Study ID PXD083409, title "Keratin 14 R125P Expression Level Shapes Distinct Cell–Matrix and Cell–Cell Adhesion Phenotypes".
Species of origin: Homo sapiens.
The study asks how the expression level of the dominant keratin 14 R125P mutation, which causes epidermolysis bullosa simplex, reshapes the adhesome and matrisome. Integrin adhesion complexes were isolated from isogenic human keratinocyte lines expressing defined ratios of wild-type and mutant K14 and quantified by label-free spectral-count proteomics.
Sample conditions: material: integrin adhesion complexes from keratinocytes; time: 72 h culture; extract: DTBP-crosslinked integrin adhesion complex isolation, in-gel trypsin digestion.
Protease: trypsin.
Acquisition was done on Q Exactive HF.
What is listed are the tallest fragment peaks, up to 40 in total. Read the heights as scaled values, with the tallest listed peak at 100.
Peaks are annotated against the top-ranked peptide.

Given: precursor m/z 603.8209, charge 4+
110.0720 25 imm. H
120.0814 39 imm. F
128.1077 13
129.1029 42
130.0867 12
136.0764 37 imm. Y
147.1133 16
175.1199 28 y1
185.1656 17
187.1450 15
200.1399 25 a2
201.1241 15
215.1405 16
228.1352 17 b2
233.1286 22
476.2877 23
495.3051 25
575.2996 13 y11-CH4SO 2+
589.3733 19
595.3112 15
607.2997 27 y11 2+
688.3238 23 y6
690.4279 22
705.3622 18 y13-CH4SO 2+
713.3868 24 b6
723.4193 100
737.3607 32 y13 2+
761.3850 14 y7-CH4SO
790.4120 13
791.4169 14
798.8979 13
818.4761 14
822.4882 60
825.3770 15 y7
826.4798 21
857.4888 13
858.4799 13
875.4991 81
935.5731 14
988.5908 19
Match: NLELKDLLPYGFAIHHAGM(+15.99)TR [90%]
Mods: oxidation on M19
Precursor error: +5.2 ppm
Explained intensity: 34%
Cleavages seen: 7 of 20
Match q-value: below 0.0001
Protein match: U5 small nuclear ribonucleoprotein 200 kDa helicase (SNRNP200, O75643)
Residues: 771-791
Organism: Homo sapiens
Neutral mass: 2411.254 Da